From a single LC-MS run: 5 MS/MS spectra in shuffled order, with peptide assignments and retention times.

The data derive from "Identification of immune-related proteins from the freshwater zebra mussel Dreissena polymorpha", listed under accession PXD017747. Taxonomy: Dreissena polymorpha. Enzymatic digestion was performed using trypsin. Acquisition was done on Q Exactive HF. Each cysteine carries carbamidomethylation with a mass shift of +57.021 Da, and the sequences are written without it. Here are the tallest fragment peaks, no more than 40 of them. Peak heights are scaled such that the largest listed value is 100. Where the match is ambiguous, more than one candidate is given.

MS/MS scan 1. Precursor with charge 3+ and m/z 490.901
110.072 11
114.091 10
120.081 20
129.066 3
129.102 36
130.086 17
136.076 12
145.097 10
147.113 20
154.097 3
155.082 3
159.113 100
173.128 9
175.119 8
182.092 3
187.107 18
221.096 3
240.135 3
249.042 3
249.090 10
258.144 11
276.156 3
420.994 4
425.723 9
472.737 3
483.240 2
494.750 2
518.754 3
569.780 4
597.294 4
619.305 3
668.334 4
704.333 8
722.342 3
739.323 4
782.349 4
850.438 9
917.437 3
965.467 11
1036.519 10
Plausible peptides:
1. SVM(+15.99)TADGDRFVEK - secure
Fragment matches:
110.072 11 ?
114.091 10 ?
120.081 20 imm(F)
129.066 3 ?
129.102 36 y1-18
130.086 17 y1-17
136.076 12 ?
145.097 10 ?
147.113 20 y1
154.097 3 ?
155.082 3 ?
159.113 100 a2
173.128 9 ?
175.119 8 ?
182.092 3 ?
187.107 18 b2
221.096 3 internal-M(+15.99)T-28
240.135 3 ?
249.042 3 ?
249.090 10 internal-M(+15.99)T
258.144 11 y2-18
276.156 3 y2
420.994 4 ?
425.723 9 y7^2
472.737 3 ?
483.240 2 y8^2
494.750 2 ?
518.754 3 y9^2
569.780 4 ?
597.294 4 ?
619.305 3 ?
668.334 4 ?
704.333 8 ?
722.342 3 ?
739.323 4 ?
782.349 4 ?
850.438 9 y7
917.437 3 ?
965.467 11 y8
1036.519 10 y9
RT: 29.0 min

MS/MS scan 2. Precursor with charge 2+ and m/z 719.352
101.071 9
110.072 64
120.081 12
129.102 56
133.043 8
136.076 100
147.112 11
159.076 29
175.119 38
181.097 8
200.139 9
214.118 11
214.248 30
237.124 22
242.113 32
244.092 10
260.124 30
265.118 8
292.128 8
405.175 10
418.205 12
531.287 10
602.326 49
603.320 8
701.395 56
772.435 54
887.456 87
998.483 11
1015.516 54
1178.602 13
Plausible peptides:
1. TGTYQDAVALNER - secure
Fragment matches:
101.071 9 imm(Q)
110.072 64 ?
120.081 12 ?
129.102 56 ?
133.043 8 ?
136.076 100 imm(Y)
147.112 11 ?
159.076 29 b2
175.119 38 y1
181.097 8 ?
200.139 9 ?
214.118 11 ?
214.248 30 ?
237.124 22 internal-TY-28
242.113 32 b3-18
244.092 10 internal-QD
260.124 30 b3
265.118 8 internal-TY
292.128 8 internal-YQ
405.175 10 b4-18
418.205 12 y3
531.287 10 y4
602.326 49 y5
603.320 8 ?
701.395 56 y6
772.435 54 y7
887.456 87 y8
998.483 11 y9-17
1015.516 54 y9
1178.602 13 ?
RT: 43.9 min

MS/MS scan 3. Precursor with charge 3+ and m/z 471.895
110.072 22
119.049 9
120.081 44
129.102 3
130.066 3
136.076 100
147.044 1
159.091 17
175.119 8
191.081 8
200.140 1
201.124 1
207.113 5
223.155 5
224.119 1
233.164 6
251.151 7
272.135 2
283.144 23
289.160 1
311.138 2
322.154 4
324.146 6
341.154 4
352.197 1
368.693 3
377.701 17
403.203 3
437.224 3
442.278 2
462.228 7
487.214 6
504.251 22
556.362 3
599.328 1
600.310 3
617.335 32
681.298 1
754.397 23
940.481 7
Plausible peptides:
1. YFYWHLTNNR - secure
Fragment matches:
110.072 22 imm(H)
119.049 9 ?
120.081 44 imm(F)
129.102 3 ?
130.066 3 ?
136.076 100 imm(Y)
147.044 1 ?
159.091 17 imm(W)
175.119 8 y1
191.081 8 ?
200.140 1 ?
201.124 1 ?
207.113 5 ?
223.155 5 internal-HL-28
224.119 1 ?
233.164 6 ?
251.151 7 internal-HL
272.135 2 y2-17
283.144 23 a2
289.160 1 y2
311.138 2 b2
322.154 4 ?
324.146 6 internal-WH
341.154 4 ?
352.197 1 internal-HLT
368.693 3 y6-18^2
377.701 17 y6^2
403.203 3 y3
437.224 3 ?
442.278 2 ?
462.228 7 y7-17^2
487.214 6 ?
504.251 22 y4
556.362 3 ?
599.328 1 y5-18
600.310 3 y5-17
617.335 32 y5
681.298 1 ?
754.397 23 y6
940.481 7 y7
RT: 56.8 min

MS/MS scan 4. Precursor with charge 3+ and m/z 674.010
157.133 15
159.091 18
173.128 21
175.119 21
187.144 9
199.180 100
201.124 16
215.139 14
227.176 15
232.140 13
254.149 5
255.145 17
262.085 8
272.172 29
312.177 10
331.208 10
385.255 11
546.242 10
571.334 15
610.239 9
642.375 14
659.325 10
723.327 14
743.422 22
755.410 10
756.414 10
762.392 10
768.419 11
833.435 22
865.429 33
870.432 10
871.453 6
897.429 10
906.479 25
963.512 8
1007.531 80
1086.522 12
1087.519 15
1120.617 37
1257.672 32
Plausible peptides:
1. IIGGM(+15.99)M(+15.99)QHITYTAWLPR - secure
Fragment matches:
157.133 15 ?
159.091 18 imm(W)
173.128 21 ?
175.119 21 y1
187.144 9 internal-IT-28
199.180 100 a2
201.124 16 ?
215.139 14 internal-IT
227.176 15 b2
232.140 13 ?
254.149 5 ?
255.145 17 y2-17
262.085 8 internal-GGM(+15.99)
272.172 29 y2
312.177 10 ?
331.208 10 ?
385.255 11 y3
546.242 10 ?
571.334 15 y4
610.239 9 ?
642.375 14 y5
659.325 10 ?
723.327 14 ?
743.422 22 y6
755.410 10 ?
756.414 10 ?
762.392 10 ?
768.419 11 ?
833.435 22 ?
865.429 33 y15-64^2
870.432 10 ?
871.453 6 ?
897.429 10 y15^2
906.479 25 y7
963.512 8 ?
1007.531 80 y8
1086.522 12 ?
1087.519 15 ?
1120.617 37 y9
1257.672 32 y10
RT: 65.9 min

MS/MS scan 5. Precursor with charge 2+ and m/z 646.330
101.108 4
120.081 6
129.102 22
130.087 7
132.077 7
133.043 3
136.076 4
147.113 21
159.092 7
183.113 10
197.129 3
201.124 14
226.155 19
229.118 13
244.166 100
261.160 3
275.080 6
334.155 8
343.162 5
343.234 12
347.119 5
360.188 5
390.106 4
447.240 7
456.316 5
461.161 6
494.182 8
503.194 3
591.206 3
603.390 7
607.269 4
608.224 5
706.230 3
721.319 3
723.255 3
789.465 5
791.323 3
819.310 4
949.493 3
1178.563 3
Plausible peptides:
1. LDNCWFLVPK - secure
Fragment matches:
101.108 4 imm(K)
120.081 6 imm(F)
129.102 22 y1-18
130.087 7 y1-17
132.077 7 ?
133.043 3 imm(C(cam))
136.076 4 ?
147.113 21 y1
159.092 7 imm(W)
183.113 10 ?
197.129 3 internal-VP
201.124 14 a2
226.155 19 y2-18
229.118 13 b2
244.166 100 y2
261.160 3 internal-FL
275.080 6 internal-NC
334.155 8 internal-WF
343.162 5 b3
343.234 12 y3
347.119 5 internal-CW
360.188 5 ?
390.106 4 internal-DNC
447.240 7 internal-WFL
456.316 5 y4
461.161 6 internal-NCW
494.182 8 internal-CWF
503.194 3 b4
591.206 3 ?
603.390 7 y5
607.269 4 internal-CWFL
608.224 5 internal-NCWF
706.230 3 ?
721.319 3 ?
723.255 3 ?
789.465 5 y6
791.323 3 ?
819.310 4 b6-17
949.493 3 y7
1178.563 3 y9
RT: 78.2 min